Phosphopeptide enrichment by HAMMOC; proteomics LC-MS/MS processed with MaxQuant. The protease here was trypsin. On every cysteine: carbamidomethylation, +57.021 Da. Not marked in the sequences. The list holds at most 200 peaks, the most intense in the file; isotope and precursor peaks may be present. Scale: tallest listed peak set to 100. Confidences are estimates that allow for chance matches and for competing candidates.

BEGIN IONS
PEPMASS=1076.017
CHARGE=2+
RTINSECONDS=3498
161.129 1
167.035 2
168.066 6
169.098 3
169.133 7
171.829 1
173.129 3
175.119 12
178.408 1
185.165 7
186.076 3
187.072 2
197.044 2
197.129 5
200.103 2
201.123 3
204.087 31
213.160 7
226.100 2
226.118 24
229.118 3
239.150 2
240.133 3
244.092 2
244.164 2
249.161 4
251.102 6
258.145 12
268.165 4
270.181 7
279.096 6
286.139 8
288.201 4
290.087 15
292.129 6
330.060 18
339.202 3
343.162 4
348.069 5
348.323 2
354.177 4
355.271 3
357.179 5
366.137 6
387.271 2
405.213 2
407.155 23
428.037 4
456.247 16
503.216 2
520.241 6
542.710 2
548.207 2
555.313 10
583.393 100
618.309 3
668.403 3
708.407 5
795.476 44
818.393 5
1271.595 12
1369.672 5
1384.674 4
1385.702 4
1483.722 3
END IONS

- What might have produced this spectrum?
    DYQLYVENESDPDPVVIR	99%

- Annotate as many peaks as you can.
  175.119 → y1+
288.201 → y2+
387.271 → y3+
583.393 → y5+
795.476 → y7+
1369.672 → y12+
279.096 → b2+
407.155 → b3+
520.241 → b4+
503.216 → b4-NH3+
251.102 → a2+
169.133 → int. PV-CO
185.165 → int. VI-CO
197.129 → int. PV
201.123 → int. VE-CO
213.160 → int. VI
229.118 → int. VE
244.092 → int. EN
292.129 → int. YQ
343.162 → int. VEN
405.213 → int. YQL

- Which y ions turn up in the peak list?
  y1, y2, y3, y5, y7 and y12.

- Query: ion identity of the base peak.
  m/z 583.393 represents y5+, namely the last 5 residues (PVVIR), charge 1+.

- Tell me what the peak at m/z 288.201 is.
  Assignment for m/z 288.201: y2+, i.e. the last 2 residues (IR), charge 1+.

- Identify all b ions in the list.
  b2, b3 and b4.